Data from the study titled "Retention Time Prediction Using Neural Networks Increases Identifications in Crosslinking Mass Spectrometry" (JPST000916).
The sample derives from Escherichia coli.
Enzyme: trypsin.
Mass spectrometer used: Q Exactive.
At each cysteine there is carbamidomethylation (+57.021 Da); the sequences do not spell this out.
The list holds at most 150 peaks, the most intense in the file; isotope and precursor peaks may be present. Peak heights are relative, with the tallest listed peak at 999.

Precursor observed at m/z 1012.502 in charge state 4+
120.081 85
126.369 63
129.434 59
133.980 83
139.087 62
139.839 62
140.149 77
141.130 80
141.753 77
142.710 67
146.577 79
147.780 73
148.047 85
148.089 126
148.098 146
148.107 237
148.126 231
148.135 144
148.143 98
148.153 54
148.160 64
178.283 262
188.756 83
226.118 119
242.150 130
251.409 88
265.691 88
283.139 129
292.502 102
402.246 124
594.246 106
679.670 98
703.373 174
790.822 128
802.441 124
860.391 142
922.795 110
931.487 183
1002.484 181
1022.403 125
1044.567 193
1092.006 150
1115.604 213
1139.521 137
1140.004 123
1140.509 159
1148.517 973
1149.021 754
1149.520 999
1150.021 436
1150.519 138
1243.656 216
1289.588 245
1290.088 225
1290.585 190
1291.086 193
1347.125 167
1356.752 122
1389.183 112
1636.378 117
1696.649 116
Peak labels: 120.081: F immonium; 226.118: PQ internal; 242.150: IQ internal; 283.139: PQG internal; 402.246: y4+; 703.373: y7+; 802.441: y8+; 931.487: y9+; 1022.403: b8+; 1044.567: y10+; 1115.604: y11+; 1139.521: b20-H2O++; 1140.004: b20-NH3++; 1140.509: b20-NH3++ iso1; 1148.517: b20++; 1149.021: b20++ iso1; 1149.520: b20++ iso2; 1150.021: b20++ iso3; 1243.656: y12+; 1289.588: b23++; 1290.088: b23++ iso1; 1290.585: b23++ iso2; 1291.086: b23++ iso3; 1356.752: y13+
Best candidate: NFDNMREDEGLADRATFVVDPQGIIQAIEVTAEGIGR [90%]
Mods: none
Calculated monoisotopic mass: 4045.9804 Da
Explained intensity: 61%
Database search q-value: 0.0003
Protein: Alkyl hydroperoxide reductase C (ahpC, P0AE10)
Protein positions: 107-143
Species: Escherichia coli
Observed mass: 4045.979 Da
Order taken from the database: N1-D8, E9-D20, P21-G23, T31-E33, G34-R37